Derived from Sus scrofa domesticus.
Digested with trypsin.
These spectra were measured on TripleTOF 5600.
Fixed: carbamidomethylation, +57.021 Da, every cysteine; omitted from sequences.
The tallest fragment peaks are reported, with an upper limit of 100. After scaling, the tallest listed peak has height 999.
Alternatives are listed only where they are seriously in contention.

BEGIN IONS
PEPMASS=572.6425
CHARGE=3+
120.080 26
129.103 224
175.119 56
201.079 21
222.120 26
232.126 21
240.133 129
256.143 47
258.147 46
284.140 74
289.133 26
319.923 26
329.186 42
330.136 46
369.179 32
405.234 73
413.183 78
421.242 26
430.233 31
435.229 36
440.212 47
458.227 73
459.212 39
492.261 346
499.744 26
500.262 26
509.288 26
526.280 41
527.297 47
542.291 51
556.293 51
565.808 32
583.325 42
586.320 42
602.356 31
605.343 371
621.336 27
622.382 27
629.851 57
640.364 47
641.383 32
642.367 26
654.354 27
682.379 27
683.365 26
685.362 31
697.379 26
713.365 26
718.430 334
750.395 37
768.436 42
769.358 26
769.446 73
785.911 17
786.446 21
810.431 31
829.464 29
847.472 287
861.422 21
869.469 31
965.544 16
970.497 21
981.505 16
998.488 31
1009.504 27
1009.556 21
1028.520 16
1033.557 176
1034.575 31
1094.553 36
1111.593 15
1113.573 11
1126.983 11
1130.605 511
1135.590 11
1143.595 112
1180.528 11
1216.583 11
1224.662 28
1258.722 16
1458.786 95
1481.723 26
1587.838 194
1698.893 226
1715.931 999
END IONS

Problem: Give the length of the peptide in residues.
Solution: 14 residues long.

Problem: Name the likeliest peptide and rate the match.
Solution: KEAEKPWELLSVMR, probability 0.99

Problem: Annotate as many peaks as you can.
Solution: y1 at 175.12; b2-H2O at 240.13; internal PW-CO at 256.14; b2 at 258.15; internal PW at 284.14; y2-NH3 at 289.13; b3 at 329.19; y3 at 405.23; internal PWE at 413.18; a4 at 430.23; b7++ at 435.23; b4-H2O at 440.21; b4 at 458.23; y4 at 492.26; b8++ at 499.74; b9++ at 556.29; y9++ at 565.81; b5 at 586.32; y5 at 605.34; y10-NH3++ at 621.34; y10++ at 629.85; b6 at 683.37; y11-H2O++ at 685.36; b12-NH3++ at 697.38; y6 at 718.43; y13-NH3++ at 785.91; y7-H2O at 829.46; y7 at 847.47; a8 at 970.50; b8 at 998.49; y8 at 1033.56; b9-NH3 at 1094.55; b9 at 1111.59; y9-NH3 at 1113.57; y9 at 1130.61; b10 at 1224.66; y10 at 1258.72; y12 at 1458.79; y13 at 1587.84

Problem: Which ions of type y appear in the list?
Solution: y1, y3, y4, y5, y6, y7, y8, y9, y10, y12 and y13.